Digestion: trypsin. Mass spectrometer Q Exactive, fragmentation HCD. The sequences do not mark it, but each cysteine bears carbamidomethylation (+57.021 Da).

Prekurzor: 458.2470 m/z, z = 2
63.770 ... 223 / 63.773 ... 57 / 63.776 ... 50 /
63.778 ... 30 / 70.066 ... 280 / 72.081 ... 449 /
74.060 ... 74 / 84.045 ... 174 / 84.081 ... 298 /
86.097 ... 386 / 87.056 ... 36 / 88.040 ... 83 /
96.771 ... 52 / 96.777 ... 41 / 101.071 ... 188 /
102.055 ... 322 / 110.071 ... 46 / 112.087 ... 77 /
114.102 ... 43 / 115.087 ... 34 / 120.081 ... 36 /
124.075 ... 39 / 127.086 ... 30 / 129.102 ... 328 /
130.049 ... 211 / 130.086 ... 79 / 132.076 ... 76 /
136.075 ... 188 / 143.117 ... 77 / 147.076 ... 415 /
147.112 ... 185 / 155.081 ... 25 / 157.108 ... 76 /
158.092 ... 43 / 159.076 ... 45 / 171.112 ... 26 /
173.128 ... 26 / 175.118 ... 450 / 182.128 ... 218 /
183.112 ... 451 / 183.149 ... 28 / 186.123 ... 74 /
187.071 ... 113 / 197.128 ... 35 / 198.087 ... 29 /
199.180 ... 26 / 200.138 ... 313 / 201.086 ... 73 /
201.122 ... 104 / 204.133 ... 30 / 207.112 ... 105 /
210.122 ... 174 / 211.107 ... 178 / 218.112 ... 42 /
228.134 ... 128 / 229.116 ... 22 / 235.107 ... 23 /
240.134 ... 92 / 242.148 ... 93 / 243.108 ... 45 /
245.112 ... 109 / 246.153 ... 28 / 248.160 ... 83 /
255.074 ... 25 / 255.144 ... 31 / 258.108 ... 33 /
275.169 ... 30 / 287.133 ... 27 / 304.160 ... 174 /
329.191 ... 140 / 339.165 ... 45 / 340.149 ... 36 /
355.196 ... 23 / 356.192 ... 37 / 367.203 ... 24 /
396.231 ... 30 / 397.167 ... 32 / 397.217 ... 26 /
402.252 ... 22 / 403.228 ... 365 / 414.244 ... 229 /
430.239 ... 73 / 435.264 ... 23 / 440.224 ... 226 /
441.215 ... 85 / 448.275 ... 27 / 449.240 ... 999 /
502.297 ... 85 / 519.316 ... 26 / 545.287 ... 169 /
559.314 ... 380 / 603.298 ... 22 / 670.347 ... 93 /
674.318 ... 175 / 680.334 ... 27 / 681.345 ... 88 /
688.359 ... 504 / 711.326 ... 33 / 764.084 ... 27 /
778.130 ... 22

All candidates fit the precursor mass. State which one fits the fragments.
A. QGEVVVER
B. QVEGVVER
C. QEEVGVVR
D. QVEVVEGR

QVEGVVER, option B.

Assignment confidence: 0.99
Assignments:
449.240  precursor-H2O++
688.359  y6
175.118  y1
72.081  imm. V
559.314  y5
403.228  y3
102.055  imm. E
200.138  a2
101.071  a1
211.107  b2-NH3
304.160  y2
210.122  b2-H2O
84.045  imm. E-H2O
228.134  b2
670.347  y6-H2O
502.297  y4
112.087  imm. R-NH3
157.108  y1-H2O
339.165  b3-H2O
158.092  y1-NH3
340.149  b3-NH3
397.167  b4-NH3
287.133  y2-NH3